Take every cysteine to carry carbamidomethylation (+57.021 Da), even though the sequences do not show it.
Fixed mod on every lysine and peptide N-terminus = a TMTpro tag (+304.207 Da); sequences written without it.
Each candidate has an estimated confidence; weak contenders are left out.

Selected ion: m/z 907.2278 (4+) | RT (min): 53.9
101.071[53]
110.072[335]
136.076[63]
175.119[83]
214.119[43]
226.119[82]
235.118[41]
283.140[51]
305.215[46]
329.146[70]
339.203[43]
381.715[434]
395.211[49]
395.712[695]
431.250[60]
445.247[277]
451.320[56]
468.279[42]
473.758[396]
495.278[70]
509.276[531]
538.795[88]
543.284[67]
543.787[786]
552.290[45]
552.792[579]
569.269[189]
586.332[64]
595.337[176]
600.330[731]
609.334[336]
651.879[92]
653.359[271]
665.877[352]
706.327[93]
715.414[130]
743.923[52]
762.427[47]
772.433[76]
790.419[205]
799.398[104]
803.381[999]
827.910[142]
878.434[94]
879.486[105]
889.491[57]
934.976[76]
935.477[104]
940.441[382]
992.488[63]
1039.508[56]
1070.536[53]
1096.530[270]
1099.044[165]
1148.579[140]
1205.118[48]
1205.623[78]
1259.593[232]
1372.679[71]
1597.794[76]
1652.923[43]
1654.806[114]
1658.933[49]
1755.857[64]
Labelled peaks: y1 +R at 175.119, y5 at 569.269, y6 +H at 706.327, y7 +P at 803.381, y8 +H at 940.441, y9 +V at 1039.508, y10 +G at 1096.530, y11 +Y at 1259.593, y12 +L at 1372.679, y14 +PQ at 1597.794, y14^2 at 799.398, y15 +G at 1654.806, y15^2 at 827.910, y16 +T at 1755.857, y16^2 at 878.434, y17^2 +L at 934.976, y18^2 +D at 992.488, y20^2 +GV at 1070.536, y21^2 +G at 1099.044, y22^2 +V at 1148.579, y23^2 +I at 1205.118, b1 +Y at 468.279, b3 +QG at 653.359, b4 +H at 790.419, b4^2 at 395.712, b5 +V at 889.491, b5^2 at 445.247, b6^2 +G at 473.758, b7^2 +A at 509.276, b8^2 +S at 552.792, b9^2 +L at 609.334, b10^2 +I at 665.877, b11^2 +V at 715.414, b12^2 +G at 743.923, b13^2 +G at 772.433, b15^2 +VD at 879.486, b8-18^2 at 543.787, b9-18^2 at 600.330, a4 at 762.427, internal VGG at 214.119, internal PQ at 226.119, internal HP at 235.118, internal GPQ at 283.140, internal GGVD at 329.146, internal PQL at 339.203, immonium Q at 101.071, immonium H at 110.072, immonium Y at 136.076, intact tag at 305.215, y17^2 iso1 at 935.477, y23^2 iso1 at 1205.623
Match: YQGHVGASLIVGGVDLTGPQLYGVHPHGSYSR - 0.99
Mass error: +1.6 ppm; Backbone bonds with an ion: 26 of 31; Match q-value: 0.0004; Source protein: Proteasome subunit beta type-10 (PSMB10, P40306); Location: 129-160; Protein's organism: Homo sapiens; Measured neutral mass: 3624.882 Da; Stretches of unproven order: Q2-G3, P19-Q20, G28-S31

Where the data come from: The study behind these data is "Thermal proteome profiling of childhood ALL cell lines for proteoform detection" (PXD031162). This one is from Homo sapiens. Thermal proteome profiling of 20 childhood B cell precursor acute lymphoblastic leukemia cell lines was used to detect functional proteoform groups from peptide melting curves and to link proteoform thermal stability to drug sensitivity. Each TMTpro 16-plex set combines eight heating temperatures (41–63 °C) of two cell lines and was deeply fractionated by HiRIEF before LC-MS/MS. Peptides were generated by digestion with trypsin. Which instrument and fragmentation? Q Exactive HF and HCD.